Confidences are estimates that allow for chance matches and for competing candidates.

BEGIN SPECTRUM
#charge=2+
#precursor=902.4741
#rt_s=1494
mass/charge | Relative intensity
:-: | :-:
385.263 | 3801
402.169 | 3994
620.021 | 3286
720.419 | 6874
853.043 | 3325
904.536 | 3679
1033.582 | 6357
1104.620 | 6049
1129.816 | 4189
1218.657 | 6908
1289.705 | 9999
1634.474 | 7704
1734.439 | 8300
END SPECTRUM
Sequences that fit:
#1 SAQDIANAELAPTHPIR	confident, 99%
Modifications: none | Molecular formula: C77H126N24O26 | Theoretical neutral mass: 1802.9275 Da | Mass error: +3.4 ppm | Matched intensity: 64% | Bond coverage: 8 of 16 | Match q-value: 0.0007 | Order not shown by the fragments: S1-D4, L10-A11, P12-H14, P15-R17
Fragment annotation: y(3) = 385.263; b(4) = 402.169; y(6) = 720.419; y(8) = 904.536; y(9) = 1033.582; y(10) = 1104.620; y(11) = 1218.657; y(12) = 1289.705

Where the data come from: Sample from Arabidopsis thaliana. Sample conditions: material: rosette leaf, StrepTactin affinity eluate. Cleavage enzyme: trypsin. MS/MS acquired on Q Exactive.